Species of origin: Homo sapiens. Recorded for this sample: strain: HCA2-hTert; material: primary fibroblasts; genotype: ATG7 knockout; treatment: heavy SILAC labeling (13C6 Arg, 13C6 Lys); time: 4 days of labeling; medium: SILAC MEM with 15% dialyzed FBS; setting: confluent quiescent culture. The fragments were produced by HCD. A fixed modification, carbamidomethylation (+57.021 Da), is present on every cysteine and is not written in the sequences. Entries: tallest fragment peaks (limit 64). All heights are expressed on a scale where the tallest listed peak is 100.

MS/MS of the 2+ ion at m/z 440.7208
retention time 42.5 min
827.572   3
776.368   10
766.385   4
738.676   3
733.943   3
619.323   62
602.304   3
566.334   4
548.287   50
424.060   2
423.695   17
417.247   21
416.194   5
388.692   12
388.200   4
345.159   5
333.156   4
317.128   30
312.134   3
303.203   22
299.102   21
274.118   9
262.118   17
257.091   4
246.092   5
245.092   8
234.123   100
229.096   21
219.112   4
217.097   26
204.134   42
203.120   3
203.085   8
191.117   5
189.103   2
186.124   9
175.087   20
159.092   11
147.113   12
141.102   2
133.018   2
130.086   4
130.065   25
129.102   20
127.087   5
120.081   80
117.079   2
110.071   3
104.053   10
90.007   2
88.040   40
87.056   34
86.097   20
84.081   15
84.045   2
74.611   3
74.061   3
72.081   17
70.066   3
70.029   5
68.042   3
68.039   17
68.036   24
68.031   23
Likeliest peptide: NFAMNVGK
Confidence: confident, 99%
Mods: none | Precursor mass error: -0.3 ppm | Bond coverage: 7 of 7 | From protein: Pyruvate kinase PKM (PKM, P14618) | Organism: Homo sapiens | Precursor neutral mass: 879.427 Da
Peak identities:
| m/z | ion |
|---|---|
| 72.081 | immonium V |
| 84.081 | immonium K-NH3 |
| 87.056 | a1 |
| 104.053 | immonium M |
| 120.081 | immonium F |
| 129.102 | y1-H2O |
| 130.086 | y1-NH3 |
| 147.113 | y1 |
| 186.124 | y2-H2O |
| 191.117 | int(FA-CO) |
| 203.085 | int(AM) |
| 204.134 | y2 |
| 219.112 | int(FA) |
| 234.123 | a2 |
| 245.092 | b2-NH3 |
| 246.092 | int(MN) |
| 262.118 | b2 |
| 303.203 | y3 |
| 317.128 | int(AMN) |
| 333.156 | b3 |
| 345.159 | int(MNV) |
| 416.194 | int(AMNV) |
| 417.247 | y4 |
| 548.287 | y5 |
| 619.323 | y6 |
| 766.385 | y7 |